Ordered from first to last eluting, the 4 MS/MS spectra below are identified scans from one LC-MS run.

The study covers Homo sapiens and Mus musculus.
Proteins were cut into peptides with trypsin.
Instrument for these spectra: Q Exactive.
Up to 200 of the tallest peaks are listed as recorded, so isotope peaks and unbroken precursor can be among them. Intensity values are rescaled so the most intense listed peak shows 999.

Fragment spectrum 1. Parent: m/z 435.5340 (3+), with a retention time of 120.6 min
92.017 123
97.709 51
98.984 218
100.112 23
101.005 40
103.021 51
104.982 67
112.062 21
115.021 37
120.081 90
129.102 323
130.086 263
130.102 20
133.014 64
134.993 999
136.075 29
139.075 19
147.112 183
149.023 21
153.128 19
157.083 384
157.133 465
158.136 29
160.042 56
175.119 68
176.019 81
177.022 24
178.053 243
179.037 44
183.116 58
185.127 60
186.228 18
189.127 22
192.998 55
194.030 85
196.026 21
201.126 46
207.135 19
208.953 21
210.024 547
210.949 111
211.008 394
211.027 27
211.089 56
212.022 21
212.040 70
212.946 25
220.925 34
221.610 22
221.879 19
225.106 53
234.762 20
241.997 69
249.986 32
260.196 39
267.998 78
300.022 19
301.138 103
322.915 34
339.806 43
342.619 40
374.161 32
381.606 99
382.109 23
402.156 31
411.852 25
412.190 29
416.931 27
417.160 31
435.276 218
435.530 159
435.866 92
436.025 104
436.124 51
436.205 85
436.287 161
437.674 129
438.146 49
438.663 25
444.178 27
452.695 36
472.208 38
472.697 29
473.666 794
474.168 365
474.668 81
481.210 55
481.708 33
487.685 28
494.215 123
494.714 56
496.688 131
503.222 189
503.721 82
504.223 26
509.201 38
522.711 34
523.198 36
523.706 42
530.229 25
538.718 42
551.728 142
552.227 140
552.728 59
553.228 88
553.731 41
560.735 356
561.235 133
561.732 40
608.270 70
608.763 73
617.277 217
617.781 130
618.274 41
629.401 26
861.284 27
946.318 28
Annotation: 120.081 [immonium F], 129.102 [y1-H2O+], 130.086 [y1-NH3+], 147.112 [y1+], 157.133 [a2+], 158.136 [a2+ 13C], 185.127 [b2+], 260.196 [y2+], 374.161 [y9+++], 411.852 [y10+++], 412.190 [y10+++ 13C], 435.530 [precursor+++], 435.866 [precursor+++ 13C], 436.205 [precursor+++ 13C2], 444.178 [y7-NH3++], 452.695 [y7++], 494.215 [y8-H2O++], 494.714 [y8-H2O++ 13C], 503.222 [y8++], 503.721 [y8++ 13C], 504.223 [y8++ 13C2], 551.728 [y9-H2O++], 552.227 [y9-H2O++ 13C], 552.728 [y9-H2O++ 13C2], 560.735 [y9++], 561.235 [y9++ 13C], 561.732 [y9++ 13C2], 608.270 [y10-H2O++], 608.763 [y10-NH3++], 617.277 [y10++], 617.781 [y10++ 13C], 946.318 [b8+]
Leading candidate: ALDTMNFDVIK and a calcium ion in place of two protons (+37.947 Da), position not fixed by the fragments
Conf.: 90%
Neutral mass: 1303.580 Da

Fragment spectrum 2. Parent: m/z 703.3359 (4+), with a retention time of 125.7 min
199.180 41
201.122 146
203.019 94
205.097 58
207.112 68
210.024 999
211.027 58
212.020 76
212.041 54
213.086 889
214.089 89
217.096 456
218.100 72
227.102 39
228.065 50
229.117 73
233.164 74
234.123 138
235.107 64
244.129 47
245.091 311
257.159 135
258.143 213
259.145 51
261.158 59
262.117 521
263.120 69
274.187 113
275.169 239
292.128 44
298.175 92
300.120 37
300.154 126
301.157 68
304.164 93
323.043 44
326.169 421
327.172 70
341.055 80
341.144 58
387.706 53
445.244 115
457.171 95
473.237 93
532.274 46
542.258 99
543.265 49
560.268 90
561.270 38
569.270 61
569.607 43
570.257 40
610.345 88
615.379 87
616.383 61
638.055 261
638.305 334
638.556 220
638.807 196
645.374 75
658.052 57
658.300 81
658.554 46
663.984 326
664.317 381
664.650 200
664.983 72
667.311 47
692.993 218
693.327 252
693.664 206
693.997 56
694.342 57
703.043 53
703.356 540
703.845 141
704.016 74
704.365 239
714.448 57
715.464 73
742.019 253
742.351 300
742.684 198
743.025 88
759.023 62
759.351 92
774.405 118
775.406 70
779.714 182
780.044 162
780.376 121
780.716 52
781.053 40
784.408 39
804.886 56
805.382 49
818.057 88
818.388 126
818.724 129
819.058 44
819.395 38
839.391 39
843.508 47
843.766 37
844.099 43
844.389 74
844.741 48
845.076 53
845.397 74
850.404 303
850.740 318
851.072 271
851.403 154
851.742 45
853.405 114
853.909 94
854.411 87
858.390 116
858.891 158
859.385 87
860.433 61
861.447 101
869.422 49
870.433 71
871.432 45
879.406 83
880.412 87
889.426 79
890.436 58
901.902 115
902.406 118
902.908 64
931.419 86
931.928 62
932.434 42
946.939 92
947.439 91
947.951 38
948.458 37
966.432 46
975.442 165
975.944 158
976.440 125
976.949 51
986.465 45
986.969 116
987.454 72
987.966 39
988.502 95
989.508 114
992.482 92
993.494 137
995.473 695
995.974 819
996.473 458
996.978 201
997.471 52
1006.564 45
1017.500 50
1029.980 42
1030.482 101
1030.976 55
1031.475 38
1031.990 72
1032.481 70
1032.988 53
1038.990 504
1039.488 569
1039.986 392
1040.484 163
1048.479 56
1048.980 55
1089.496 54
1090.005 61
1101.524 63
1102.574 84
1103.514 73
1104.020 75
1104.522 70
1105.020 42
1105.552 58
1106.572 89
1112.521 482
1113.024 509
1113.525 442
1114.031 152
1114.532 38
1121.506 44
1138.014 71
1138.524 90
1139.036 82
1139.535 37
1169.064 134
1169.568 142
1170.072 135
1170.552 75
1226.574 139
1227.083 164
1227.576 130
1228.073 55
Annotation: 201.122 [int(DI-CO)], 207.112 [int(FS-CO)], 213.086 [int(PD)], 214.089 [int(PD) 13C], 217.096 [int(FS-H2O)], 218.100 [int(FS-H2O) 13C], 227.102 [int(PE)], 229.117 [int(DI)], 233.164 [int(IF-CO)], 234.123 [a2+], 235.107 [int(FS)], 245.091 [b2-NH3+], 257.159 [y2-H2O+], 258.143 [y2-NH3+], 259.145 [y2-NH3+ 13C], 261.158 [int(IF)], 262.117 [b2+], 263.120 [b2+ 13C], 275.169 [y2+], 326.169 [int(PDI)], 327.172 [int(PDI) 13C], 387.706 [y6++], 445.244 [int(IFSP)], 457.171 [b4-NH3+], 473.237 [int(PDIF)], 560.268 [int(PDIFS)], 561.270 [int(PDIFS) 13C], 569.270 [b5-H2O+], 570.257 [b5-NH3+], 638.055 [y22++++], 638.305 [y22++++ 13C], 638.556 [y22++++ 13C2], 638.807 [y22++++ 13C3], 645.374 [y5+], 663.984 [y17+++], 664.317 [y17+++ 13C], 664.650 [y17+++ 13C2], 664.983 [y17+++ 13C3], 692.993 [y18+++], 693.327 [y18+++ 13C], 693.664 [y18+++ 13C2], 693.997 [y18+++ 13C3], 742.019 [y19+++], 742.351 [y19+++ 13C], 742.684 [y19+++ 13C2], 743.025 [y19+++ 13C3], 774.405 [y6+], 775.406 [y6+ 13C], 779.714 [y20+++], 780.044 [y20+++ 13C], 780.376 [y20+++ 13C2], 780.716 [y20+++ 13C3], 818.057 [y21+++], 818.388 [y21+++ 13C], 818.724 [y21+++ 13C2], 819.058 [y21+++ 13C3], 850.404 [y22+++], 850.740 [y22+++ 13C], 851.072 [y22+++ 13C2], 851.403 [y22+++ 13C3], 889.426 [y7+], 890.436 [y7+ 13C], 946.939 [y16++], 947.439 [y16++ 13C], 975.442 [b9+], 976.440 [b9+ 13C], 986.465 [y17-H2O++], 986.969 [y17-NH3++], 995.473 [y17++], 995.974 [y17++ 13C], 996.473 [y17++ 13C2], 996.978 [y17++ 13C3], 1017.500 [y8+], 1029.980 [y18-H2O++], 1030.482 [y18-NH3++], 1030.976 [y18-NH3++ 13C], 1031.475 [y18-NH3++ 13C2], 1038.990 [y18++], 1039.488 [y18++ 13C], 1039.986 [y18++ 13C2], 1040.484 [y18++ 13C3], 1103.514 [y19-H2O++], 1104.020 [y19-H2O++ 13C], 1104.522 [y19-H2O++ 13C2], 1105.020 [y19-H2O++ 13C3], 1112.521 [y19++], 1113.024 [y19++ 13C], 1113.525 [y19++ 13C2], 1114.031 [y19++ 13C3], 1169.064 [y20++], 1169.568 [y20++ 13C], 1170.072 [y20++ 13C2], 1226.574 [y21++], 1227.083 [y21++ 13C], 1227.576 [y21++ 13C2], 1228.073 [y21++ 13C3]
Leading candidate: FNPDIFSPGVRFPESCQDEVRDQK
Conf.: 99%
Formula: C123H184N34O40S | Backbone bonds with an ion: 13 of 23 | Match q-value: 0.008 | Neutral mass: 2809.314 Da

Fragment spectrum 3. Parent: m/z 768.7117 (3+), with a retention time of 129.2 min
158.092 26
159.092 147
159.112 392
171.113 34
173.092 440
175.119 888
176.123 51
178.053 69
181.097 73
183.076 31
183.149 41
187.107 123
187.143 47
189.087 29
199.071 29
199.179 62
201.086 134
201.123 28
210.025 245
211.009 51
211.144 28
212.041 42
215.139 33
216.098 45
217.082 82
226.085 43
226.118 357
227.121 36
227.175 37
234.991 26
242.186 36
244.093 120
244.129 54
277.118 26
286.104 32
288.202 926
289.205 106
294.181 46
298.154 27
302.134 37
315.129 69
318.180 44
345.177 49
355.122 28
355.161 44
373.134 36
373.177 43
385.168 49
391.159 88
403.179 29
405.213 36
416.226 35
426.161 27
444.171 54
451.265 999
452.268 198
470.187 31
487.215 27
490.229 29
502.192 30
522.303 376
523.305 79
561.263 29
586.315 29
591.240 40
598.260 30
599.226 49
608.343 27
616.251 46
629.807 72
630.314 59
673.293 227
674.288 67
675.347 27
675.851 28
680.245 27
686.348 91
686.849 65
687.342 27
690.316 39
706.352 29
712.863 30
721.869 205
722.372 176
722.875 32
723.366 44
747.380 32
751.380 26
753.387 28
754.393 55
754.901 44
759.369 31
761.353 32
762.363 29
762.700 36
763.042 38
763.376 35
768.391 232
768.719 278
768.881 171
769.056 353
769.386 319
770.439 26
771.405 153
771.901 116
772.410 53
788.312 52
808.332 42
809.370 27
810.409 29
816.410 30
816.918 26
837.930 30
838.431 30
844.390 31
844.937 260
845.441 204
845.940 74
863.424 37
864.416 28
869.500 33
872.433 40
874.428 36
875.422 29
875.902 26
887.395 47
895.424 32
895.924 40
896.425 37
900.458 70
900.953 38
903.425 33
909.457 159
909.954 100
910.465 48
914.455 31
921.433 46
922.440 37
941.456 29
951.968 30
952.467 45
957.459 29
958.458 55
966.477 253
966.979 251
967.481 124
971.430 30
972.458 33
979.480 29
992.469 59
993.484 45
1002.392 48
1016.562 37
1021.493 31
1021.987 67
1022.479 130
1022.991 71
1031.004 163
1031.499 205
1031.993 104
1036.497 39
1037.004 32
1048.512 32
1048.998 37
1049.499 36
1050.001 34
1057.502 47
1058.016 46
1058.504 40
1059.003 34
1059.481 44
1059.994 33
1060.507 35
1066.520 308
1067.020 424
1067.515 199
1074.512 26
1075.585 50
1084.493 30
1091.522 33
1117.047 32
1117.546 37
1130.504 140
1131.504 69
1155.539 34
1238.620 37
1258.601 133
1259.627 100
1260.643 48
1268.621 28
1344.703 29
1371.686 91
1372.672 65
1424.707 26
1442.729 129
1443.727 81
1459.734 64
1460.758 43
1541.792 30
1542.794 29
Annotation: 158.092 [y1-NH3+], 171.113 [int(VA)], 173.092 [b2+], 175.119 [y1+], 176.123 [y1+ 13C], 183.076 [int(AE-H2O)], 201.086 [int(AE)], 216.098 [int(EN-CO)], 226.118 [b3-H2O+], 227.121 [b3-H2O+ 13C], 242.186 [int(LK)], 244.093 [int(EN)], 244.129 [b3+], 277.118 [int(EF)], 288.202 [y2+], 289.205 [y2+ 13C], 302.134 [int(TAE)], 315.129 [int(AEN)], 318.180 [int(FVA)], 355.122 [int(ENE-H2O)], 355.161 [b4-H2O+], 373.134 [int(ENE)], 391.159 [int(NEF)], 444.171 [int(AENE)], 451.265 [y3+], 452.268 [y3+ 13C], 470.187 [b5-NH3+], 487.215 [b5+], 490.229 [int(NEFV)], 522.303 [y4+], 523.305 [y4+ 13C], 599.226 [b6-NH3+], 616.251 [b6+], 629.807 [y10++], 630.314 [y10++ 13C], 673.293 [y5+], 686.348 [y11++], 686.849 [y11++ 13C], 712.863 [y12-H2O++], 721.869 [y12++], 722.372 [y12++ 13C], 722.875 [y12++ 13C2], 771.405 [y13++], 771.901 [y13++ 13C], 772.410 [y13++ 13C2], 816.410 [b15++], 816.918 [b15++ 13C], 844.390 [b8-H2O+], 844.937 [y14++], 845.441 [y14++ 13C], 845.940 [y14++ 13C2], 887.395 [y7+], 900.458 [y15-H2O++], 900.953 [y15-H2O++ 13C], 909.457 [y15++], 909.954 [y15++ 13C], 966.477 [y16++], 966.979 [y16++ 13C], 967.481 [y16++ 13C2], 1021.987 [y17-H2O++], 1022.479 [y17-NH3++], 1031.004 [y17++], 1031.499 [y17++ 13C], 1031.993 [y17++ 13C2], 1066.520 [y18++], 1067.020 [y18++ 13C], 1067.515 [y18++ 13C2], 1117.047 [y19++], 1117.546 [y19++ 13C], 1130.504 [y9+], 1131.504 [y9+ 13C], 1258.601 [y10+], 1371.686 [y11+], 1424.707 [y12-H2O+], 1442.729 [y12+], 1443.727 [y12+ 13C], 1541.792 [y13+], 1542.794 [y13+ 13C]
Leading candidate: ATAENEFVALKKDVDC[Trioxidation]AYLR
Conf.: 90%
Formula: C99H158N26O35S | Backbone bonds with an ion: 17 of 19 | Neutral mass: 2303.113 Da

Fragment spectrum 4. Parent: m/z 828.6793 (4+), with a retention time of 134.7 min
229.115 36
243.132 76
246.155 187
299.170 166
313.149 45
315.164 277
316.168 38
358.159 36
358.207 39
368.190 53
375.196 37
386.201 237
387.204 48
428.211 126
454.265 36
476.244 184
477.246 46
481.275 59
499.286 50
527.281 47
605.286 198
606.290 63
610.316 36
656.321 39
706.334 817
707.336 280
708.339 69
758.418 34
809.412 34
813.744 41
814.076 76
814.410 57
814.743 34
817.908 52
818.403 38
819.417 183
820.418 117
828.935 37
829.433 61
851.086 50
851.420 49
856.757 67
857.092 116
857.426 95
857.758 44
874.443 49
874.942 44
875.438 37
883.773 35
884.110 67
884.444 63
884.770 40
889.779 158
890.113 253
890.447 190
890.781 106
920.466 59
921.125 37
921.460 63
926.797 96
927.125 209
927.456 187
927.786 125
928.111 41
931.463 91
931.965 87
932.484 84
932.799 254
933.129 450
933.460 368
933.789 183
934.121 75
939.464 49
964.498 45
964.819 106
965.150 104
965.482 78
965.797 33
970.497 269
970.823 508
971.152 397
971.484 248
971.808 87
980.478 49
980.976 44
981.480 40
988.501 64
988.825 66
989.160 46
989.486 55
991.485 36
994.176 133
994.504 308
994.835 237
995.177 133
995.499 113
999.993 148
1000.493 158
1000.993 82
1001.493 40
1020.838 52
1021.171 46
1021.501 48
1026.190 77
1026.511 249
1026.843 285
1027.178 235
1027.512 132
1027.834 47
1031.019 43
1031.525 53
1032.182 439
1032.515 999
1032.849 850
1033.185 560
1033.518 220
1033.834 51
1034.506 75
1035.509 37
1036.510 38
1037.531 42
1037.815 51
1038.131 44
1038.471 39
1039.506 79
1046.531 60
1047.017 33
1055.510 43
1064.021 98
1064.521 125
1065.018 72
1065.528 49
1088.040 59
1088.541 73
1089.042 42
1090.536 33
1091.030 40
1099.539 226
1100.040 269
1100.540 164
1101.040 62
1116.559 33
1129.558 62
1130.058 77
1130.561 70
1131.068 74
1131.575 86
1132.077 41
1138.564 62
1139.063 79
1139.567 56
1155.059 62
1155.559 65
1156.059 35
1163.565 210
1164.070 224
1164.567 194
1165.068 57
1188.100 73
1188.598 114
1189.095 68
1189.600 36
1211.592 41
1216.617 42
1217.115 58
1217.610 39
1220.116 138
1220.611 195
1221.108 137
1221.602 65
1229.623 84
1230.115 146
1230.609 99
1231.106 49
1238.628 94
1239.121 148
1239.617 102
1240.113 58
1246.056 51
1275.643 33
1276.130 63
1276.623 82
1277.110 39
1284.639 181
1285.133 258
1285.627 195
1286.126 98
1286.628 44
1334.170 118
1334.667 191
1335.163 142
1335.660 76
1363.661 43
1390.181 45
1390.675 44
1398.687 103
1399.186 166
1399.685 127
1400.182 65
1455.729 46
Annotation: 246.155 [y2+], 299.170 [int(NAL)], 315.164 [b3+], 316.168 [b3+ 13C], 358.207 [a4+], 368.190 [b4-H2O+], 375.196 [y3+], 386.201 [b4+], 387.204 [b4+ 13C], 428.211 [int(NALE)], 481.275 [b5-H2O+], 499.286 [b5+], 610.316 [b6-H2O+], 813.744 [y21+++], 814.076 [y21+++ 13C], 814.410 [y21+++ 13C2], 814.743 [y21+++ 13C3], 856.757 [y22+++], 857.092 [y22+++ 13C], 857.426 [y22+++ 13C2], 857.758 [y22+++ 13C3], 931.463 [y16++], 931.965 [y16++ 13C], 991.485 [y17-NH3++], 999.993 [y17++], 1000.493 [y17++ 13C], 1000.993 [y17++ 13C2], 1001.493 [y17++ 13C3], 1055.510 [y18-NH3++], 1064.021 [y18++], 1064.521 [y18++ 13C], 1065.018 [y18++ 13C2], 1065.528 [y18++ 13C3], 1090.536 [y19-H2O++], 1091.030 [y19-H2O++ 13C], 1099.539 [y19++], 1100.040 [y19++ 13C], 1100.540 [y19++ 13C2], 1101.040 [y19++ 13C3], 1155.059 [y20-NH3++], 1155.559 [y20-NH3++ 13C], 1156.059 [y20-NH3++ 13C2], 1163.565 [y20++], 1164.070 [y20++ 13C], 1164.567 [y20++ 13C2], 1165.068 [y20++ 13C3], 1211.592 [y21-NH3++], 1220.116 [y21++], 1220.611 [y21++ 13C], 1221.108 [y21++ 13C2], 1221.602 [y21++ 13C3], 1276.130 [y22-NH3++], 1276.623 [y22-NH3++ 13C], 1284.639 [y22++], 1285.133 [y22++ 13C], 1285.627 [y22++ 13C2], 1286.126 [y22++ 13C3]
Leading candidate: TVNALEIELQAQHELRNSLENTLTESEAR as its M+3 isotope
Conf.: 90%
Formula: C138H230N42O52 | Backbone bonds with an ion: 12 of 28 | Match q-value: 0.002 | Taxon: Mus musculus | Neutral mass: 3310.688 Da (M+3 peak)